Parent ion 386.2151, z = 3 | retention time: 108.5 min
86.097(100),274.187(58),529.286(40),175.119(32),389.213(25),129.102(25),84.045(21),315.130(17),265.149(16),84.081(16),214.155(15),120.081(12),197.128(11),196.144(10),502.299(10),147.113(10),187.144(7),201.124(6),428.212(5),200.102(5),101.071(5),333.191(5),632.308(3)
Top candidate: AQDIQVIDVR
Confidence: almost certain, 99%
PTMs: none
Formula: C49H85N15O17
Calculated mass: 1155.6248 Da
Explained intensity: 61%
Bonds covered: 7 of 9
Source protein: Ribosomal silencing factor RsfS (rsfS, Q88DL6)
Position in protein: 24-33
Peak annotations: 175.119 (y1); 274.187 (y2); 389.213 (y3); 502.299 (y4); 200.102 (b2); 315.130 (b3); 428.212 (b4); 84.045 (Q-NH3 immonium); 86.097 (L/I immonium); 101.071 (Q immonium)

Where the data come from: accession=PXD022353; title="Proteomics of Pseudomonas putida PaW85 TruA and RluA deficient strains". Sample origin: Pseudomonas putida KT2440. Conditions of this sample: strain: PaW85 (KT2440 isogenic); material: whole cells; genotype: wild type; medium: M9 glucose + casamino acids; time: mid-log phase. Digestion was done with trypsin. Instrument: LTQ Orbitrap XL.